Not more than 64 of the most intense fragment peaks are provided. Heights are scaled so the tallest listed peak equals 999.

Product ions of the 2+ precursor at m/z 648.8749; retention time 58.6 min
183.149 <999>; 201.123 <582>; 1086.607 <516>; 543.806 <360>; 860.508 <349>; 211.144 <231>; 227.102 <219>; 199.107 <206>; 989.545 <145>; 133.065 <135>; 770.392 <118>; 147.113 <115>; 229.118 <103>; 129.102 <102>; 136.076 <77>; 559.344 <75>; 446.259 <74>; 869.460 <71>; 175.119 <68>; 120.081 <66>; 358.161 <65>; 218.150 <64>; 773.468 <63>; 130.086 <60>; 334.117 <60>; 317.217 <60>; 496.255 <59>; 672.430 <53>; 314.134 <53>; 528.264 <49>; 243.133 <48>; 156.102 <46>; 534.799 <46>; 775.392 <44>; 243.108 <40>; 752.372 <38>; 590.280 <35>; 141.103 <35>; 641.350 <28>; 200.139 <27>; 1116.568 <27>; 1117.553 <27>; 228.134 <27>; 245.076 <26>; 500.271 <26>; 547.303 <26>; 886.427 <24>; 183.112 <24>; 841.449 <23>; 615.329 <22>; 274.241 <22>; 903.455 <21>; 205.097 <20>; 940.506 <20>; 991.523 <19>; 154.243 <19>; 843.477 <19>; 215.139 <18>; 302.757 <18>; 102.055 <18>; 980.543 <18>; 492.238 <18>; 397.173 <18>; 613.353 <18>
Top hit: PIPESTLLEVAK (high, 99%)
Modified residues: none
Chemical formula: C59H101N13O19
Theoretical neutral mass: 1295.7337 Da
Error: +1.2 ppm
Matched intensity: 77%
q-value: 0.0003
Neutral mass: 1295.735 Da
Stretches of unproven order: P1-I2
What each peak is:
147.113	y1
218.150	y2
317.217	y3
446.259	y4
559.344	y5
672.430	y6
773.468	y7
860.508	y8
989.545	y9
1086.607	y10
543.806	y10^2
211.144	b2
129.102	y1-H2O
130.086	y1-NH3
200.139	y2-H2O
201.123	y2-NH3
843.477	y8-NH3
534.799	y10-H2O^2
183.149	a2
199.107	int. PE-CO
215.139	int. TL
227.102	int. PE
229.118	int. EV
243.133	int. LE
314.134	int. PES
528.264	int. PESTL
641.350	int. PESTLL
102.055	imm. E

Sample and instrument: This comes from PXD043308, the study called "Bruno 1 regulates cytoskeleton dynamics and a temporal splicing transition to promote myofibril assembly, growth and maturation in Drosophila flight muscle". Sample organism: Drosophila melanogaster. Digestion: trypsin. Fragmentation was carried out by HCD, with Q Exactive HF as the instrument.